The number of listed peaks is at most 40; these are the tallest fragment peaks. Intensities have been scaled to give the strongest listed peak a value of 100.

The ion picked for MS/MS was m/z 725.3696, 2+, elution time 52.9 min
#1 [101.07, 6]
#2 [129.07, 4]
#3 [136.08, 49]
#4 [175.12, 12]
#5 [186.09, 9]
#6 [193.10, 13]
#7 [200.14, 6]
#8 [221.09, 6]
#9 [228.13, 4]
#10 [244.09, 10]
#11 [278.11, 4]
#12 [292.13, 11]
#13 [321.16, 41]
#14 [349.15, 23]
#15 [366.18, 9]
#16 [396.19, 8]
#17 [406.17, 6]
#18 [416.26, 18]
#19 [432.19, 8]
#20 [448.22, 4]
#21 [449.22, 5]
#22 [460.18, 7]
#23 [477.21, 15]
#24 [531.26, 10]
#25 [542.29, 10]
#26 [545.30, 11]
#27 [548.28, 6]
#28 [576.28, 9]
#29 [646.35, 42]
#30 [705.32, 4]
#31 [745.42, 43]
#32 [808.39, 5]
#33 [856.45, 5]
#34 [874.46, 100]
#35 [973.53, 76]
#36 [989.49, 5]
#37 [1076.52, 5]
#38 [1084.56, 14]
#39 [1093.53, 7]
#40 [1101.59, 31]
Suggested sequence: AGGYQVEVTEGAIR - 99%
Modified residues: none
Molecular formula: C62H100N18O22
Precursor mass error: -0.9 ppm
Share of listed intensity explained: 89%
Backbone bonds with an ion: 10 of 13
Residues whose order the peaks leave open: A1-G2, G11-I13
Assignments:
#1 [101.07, 6] [a(2)+]
#2 [129.07, 4] [b(2)+]
#3 [136.08, 49] [imm Y]
#4 [175.12, 12] [y(1)+]
#5 [186.09, 9] [b(3)+]
#6 [193.10, 13] [int(GY-CO)]
#7 [200.14, 6] [int(QV-CO)]
#8 [221.09, 6] [int(GY)]
#9 [228.13, 4] [int(QV)]
#10 [244.09, 10] [?]
#11 [278.11, 4] [int(GGY)]
#12 [292.13, 11] [int(YQ)]
#13 [321.16, 41] [a(4)+]
#14 [349.15, 23] [b(4)+]
#15 [366.18, 9] [?]
#16 [396.19, 8] [?]
#17 [406.17, 6] [int(GGYQ)]
#18 [416.26, 18] [y(4)+]
#19 [432.19, 8] [?]
#20 [448.22, 4] [int(GYQV)]
#21 [449.22, 5] [a(5)+]
#22 [460.18, 7] [?]
#23 [477.21, 15] [b(5)+]
#24 [531.26, 10] [?]
#25 [542.29, 10] [y(10)-H2O++]
#26 [545.30, 11] [y(5)+]
#27 [548.28, 6] [a(6)+]
#28 [576.28, 9] [b(6)+]
#29 [646.35, 42] [y(6)+]
#30 [705.32, 4] [b(7)+]
#31 [745.42, 43] [y(7)+]
#32 [808.39, 5] [?]
#33 [856.45, 5] [y(8)-H2O+]
#34 [874.46, 100] [y(8)+]
#35 [973.53, 76] [y(9)+]
#36 [989.49, 5] [?]
#37 [1076.52, 5] [?]
#38 [1084.56, 14] [y(10)-NH3+]
#39 [1093.53, 7] [?]
#40 [1101.59, 31] [y(10)+]

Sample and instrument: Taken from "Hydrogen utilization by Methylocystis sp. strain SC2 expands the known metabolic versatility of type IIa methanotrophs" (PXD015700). Sample origin: Methylocystis hydrogenophila. Conditions of this sample: strain: SC2; material: cells. The digestion used trypsin. The mass spectrometer used for acquisition was Q Exactive.